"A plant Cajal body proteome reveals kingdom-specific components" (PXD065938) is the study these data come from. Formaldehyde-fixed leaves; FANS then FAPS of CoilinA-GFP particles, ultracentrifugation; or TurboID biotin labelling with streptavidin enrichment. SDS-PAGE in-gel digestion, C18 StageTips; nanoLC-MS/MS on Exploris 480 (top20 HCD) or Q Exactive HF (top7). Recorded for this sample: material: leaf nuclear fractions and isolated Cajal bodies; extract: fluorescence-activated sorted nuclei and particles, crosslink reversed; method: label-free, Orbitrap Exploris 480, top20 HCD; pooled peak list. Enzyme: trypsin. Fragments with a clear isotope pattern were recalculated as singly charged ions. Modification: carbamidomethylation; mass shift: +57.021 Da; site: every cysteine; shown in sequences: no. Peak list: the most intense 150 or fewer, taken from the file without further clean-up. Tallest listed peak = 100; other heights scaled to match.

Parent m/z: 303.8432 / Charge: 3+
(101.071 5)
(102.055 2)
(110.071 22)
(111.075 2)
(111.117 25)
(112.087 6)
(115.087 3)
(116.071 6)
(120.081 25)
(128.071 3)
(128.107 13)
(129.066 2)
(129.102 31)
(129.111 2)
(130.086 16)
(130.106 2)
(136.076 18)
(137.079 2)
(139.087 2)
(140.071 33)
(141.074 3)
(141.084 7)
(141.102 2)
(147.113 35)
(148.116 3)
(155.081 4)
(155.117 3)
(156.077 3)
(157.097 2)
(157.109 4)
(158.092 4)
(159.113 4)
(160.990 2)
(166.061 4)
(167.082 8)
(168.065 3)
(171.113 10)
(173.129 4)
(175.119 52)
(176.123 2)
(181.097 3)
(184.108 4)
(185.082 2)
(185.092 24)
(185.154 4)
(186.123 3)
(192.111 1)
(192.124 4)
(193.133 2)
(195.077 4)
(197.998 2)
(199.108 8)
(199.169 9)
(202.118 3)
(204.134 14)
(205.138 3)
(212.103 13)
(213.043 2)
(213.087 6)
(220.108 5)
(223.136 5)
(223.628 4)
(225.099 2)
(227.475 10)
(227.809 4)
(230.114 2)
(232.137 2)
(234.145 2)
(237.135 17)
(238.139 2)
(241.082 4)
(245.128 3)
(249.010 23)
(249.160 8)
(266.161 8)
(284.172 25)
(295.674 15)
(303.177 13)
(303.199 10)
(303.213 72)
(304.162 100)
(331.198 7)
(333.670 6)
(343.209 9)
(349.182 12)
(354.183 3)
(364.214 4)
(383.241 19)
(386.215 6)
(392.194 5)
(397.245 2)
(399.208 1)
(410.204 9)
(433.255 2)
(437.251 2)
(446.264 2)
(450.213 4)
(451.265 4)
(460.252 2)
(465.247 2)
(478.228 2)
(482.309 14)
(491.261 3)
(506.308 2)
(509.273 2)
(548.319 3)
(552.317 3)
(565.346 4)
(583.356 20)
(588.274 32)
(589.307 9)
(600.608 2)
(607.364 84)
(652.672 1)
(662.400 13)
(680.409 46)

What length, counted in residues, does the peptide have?
Peptide length = 8 residues.

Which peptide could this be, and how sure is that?
QTPTVVHK
Confidence: 99%

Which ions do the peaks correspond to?
101.071 (a1); 110.071 (Imm-H); 111.075 (Imm-H+i); 129.102 (y1-H2O); 130.086 (y1-NH3); 130.106 (y1-H2O+i); 147.113 (y1); 148.116 (y1+i); 192.124 (y3(2+)); 202.118 (a2); 212.103 (b2-H2O); 213.087 (b2-NH3); 227.475 (y6(3+)); 227.809 (y6(3+)+i); 230.114 (b2); 266.161 (y2-H2O); 284.172 (y2); 383.241 (y3); 397.245 (int(PTVV)); 410.204 (b4-H2O); 437.251 (int(TVVH)); 482.309 (y4); 509.273 (b5-H2O); 565.346 (y5-H2O); 583.356 (y5); 662.400 (y6-H2O); 680.409 (y6)